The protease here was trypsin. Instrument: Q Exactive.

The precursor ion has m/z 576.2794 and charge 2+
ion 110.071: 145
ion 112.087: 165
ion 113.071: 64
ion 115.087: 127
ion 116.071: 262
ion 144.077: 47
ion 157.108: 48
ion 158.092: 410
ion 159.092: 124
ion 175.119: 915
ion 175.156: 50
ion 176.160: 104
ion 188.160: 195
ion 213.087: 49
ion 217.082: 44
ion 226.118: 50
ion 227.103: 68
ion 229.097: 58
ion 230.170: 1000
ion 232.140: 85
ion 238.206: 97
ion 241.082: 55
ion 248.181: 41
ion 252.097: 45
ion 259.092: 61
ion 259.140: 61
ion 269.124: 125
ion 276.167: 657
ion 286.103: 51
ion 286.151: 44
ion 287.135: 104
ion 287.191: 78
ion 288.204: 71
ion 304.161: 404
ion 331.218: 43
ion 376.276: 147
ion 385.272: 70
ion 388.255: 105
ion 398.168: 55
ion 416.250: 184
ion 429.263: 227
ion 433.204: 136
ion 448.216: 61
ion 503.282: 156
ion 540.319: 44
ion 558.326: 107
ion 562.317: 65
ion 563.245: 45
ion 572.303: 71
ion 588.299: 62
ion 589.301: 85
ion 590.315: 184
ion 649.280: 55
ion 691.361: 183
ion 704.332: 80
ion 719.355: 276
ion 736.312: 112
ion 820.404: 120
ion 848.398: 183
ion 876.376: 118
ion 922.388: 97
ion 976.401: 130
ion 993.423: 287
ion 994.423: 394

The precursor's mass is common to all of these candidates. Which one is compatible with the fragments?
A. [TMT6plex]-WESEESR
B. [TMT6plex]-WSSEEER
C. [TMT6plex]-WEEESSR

B, i.e. [TMT6plex]-WSSEEER.

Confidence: high, 99%
What each peak is: immonium R-NH3 = 112.087, y1-H2O = 157.108, y1-NH3 = 158.092, immonium W = 159.092, y1 = 175.119, tag ion = 230.170, y2-H2O = 286.151, y2-NH3 = 287.135, y2 = 304.161, a1 = 388.255, b1 = 416.250, y3 = 433.204, b2 = 503.282, a3 = 562.317, b3-H2O = 572.303, b3 = 590.315, y5 = 649.280, a4 = 691.361, b4 = 719.355, y6 = 736.312, a5 = 820.404, b5 = 848.398